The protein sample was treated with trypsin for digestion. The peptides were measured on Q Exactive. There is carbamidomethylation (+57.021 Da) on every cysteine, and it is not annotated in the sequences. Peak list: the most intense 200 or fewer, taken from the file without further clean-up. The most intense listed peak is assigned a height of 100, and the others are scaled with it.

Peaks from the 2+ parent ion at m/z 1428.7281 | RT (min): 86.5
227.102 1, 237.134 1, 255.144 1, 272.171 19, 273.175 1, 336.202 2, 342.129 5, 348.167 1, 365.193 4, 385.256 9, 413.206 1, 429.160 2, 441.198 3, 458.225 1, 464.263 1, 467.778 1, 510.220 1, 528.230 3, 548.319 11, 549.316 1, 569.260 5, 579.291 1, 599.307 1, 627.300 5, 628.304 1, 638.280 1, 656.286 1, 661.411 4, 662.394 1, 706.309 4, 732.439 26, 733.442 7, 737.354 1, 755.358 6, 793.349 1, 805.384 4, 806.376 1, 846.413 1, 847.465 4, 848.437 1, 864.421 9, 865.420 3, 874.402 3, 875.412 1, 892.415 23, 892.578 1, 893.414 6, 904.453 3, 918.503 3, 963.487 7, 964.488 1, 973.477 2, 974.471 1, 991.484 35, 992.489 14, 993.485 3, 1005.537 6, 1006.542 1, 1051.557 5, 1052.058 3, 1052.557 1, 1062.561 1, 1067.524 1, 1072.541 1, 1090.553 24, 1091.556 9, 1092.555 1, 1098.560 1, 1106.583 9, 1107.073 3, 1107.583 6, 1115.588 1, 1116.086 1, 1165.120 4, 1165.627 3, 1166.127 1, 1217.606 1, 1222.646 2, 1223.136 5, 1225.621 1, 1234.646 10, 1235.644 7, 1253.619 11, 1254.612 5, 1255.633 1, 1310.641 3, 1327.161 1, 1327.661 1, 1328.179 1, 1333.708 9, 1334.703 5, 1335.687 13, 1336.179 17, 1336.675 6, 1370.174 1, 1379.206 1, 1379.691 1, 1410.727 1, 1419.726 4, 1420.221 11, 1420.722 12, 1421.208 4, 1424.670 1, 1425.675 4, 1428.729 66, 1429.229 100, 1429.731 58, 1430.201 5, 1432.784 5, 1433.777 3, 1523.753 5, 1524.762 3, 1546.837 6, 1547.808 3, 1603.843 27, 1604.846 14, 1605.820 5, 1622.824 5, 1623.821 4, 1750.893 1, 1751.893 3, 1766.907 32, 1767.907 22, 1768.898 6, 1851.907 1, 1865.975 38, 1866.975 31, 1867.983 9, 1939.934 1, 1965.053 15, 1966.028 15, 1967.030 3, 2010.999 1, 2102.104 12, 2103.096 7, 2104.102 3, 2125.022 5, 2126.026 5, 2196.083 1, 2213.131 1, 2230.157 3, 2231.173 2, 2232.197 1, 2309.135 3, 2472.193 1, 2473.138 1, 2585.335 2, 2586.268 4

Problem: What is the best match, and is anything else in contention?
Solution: VSPEDVQHVVYGNVVQTSADAIYLPR, 0.99

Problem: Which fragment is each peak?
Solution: 1429.229 (parent(2+) M+1) | 1428.729 (parent(2+)) | 1429.731 (parent(2+) M+2) | 1865.975 (y17) | 991.484 (b9) | 1766.907 (y16) | 1866.975 (y17 M+1) | 1603.843 (y15) | 732.439 (y6) | 1090.553 (b10) | 892.415 (b8) | 1767.907 (y16 M+1) | 272.171 (y2) | 1336.179 (y24(2+) M+1) | 1965.053 (y18) | 1604.846 (y15 M+1) | 992.489 (b9 M+1) | 1335.687 (y24(2+)) | 2102.104 (y19) | 1420.722 (parent-17(2+) M+1) | 548.319 (y4) | 1420.221 (parent-17(2+)) | 1253.619 (b11) | 1234.646 (y11) | 1091.556 (b10 M+1) | 1106.583 (y10) | 385.256 (y3) | 1333.708 (y12) | 864.421 (a8) | 1867.983 (y17 M+2) | 2103.096 (y19 M+1) | 733.442 (y6 M+1) | 963.487 (a9) | 1235.644 (y11 M+1) | 755.358 (b7) | 893.414 (b8 M+1) | 1336.675 (y24(2+) M+2) | 1546.837 (y14) | 1768.898 (y16 M+2) | 1107.583 (y10 M+1) | 1005.537 (y9) | 1334.703 (y12 M+1) | 1051.557 (y19(2+)) | 627.300 (b6) | 569.260 (internal-PEDVQ) | 1254.612 (b11 M+1) | 1523.753 (b14) | 342.129 (internal-PED) | 2126.026 (b20 M+1) | 1622.824 (b15) | 1432.784 (y13) | 2125.022 (b20) | 661.411 (y5) | 1419.726 (parent-18(2+)) | 365.193 (internal-VQH) | 1165.120 (y21(2+)) | 1623.821 (b15 M+1) | 847.465 (y7) | 2104.102 (y19 M+2) | 1052.058 (y19(2+) M+1) | 528.230 (b5) | 1433.777 (y13 M+1) | 874.402 (b8-18) | 918.503 (y8) | 1165.627 (y21(2+) M+1) | 1310.641 (b12) | 1751.893 (b16 M+1) | 2309.135 (b22) | 1524.762 (b14 M+1) | 993.485 (b9 M+2) | 441.198 (internal-PEDV) | 2230.157 (y20) | 865.420 (a8 M+1) | 2231.173 (y20 M+1) | 1222.646 (y22(2+)) | 973.477 (b9-18) | 429.160 (internal-SPED) | 336.202 (internal-HVV) | 964.488 (a9 M+1) | 875.412 (b8-18 M+1) | 1379.206 (y25(2+)) | 1327.661 (y24-17(2+) M+1) | 1750.893 (b16) | 1217.606 (y11-17) | 1116.086 (y20(2+) M+1) | 1092.555 (b10 M+2) | 2472.193 (b23) | 1424.670 (b13) | 255.144 (y2-17) | 1225.621 (a11) | 237.134 (internal-HV) | 1851.907 (b17) | 599.307 (a6) | 1115.588 (y20(2+)) | 1327.161 (y24-17(2+)) | 1072.541 (b10-18) | 1052.557 (y19(2+) M+2) | 1006.542 (y9 M+1) | 2213.131 (y20-17) | 227.102 (internal-PE) | 2196.083 (b21) | 273.175 (y2 M+1) | 1166.127 (y21(2+) M+2) | 1370.174 (y25-18(2+)) | 464.263 (internal-VQHV) | 510.220 (b5-18) | 1062.561 (a10) | 413.206 (b4) | 628.304 (b6 M+1) | 737.354 (b7-18)

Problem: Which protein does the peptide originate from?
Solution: Beta-ketothiolase (bktB, Q1D003), residues 49 to 74.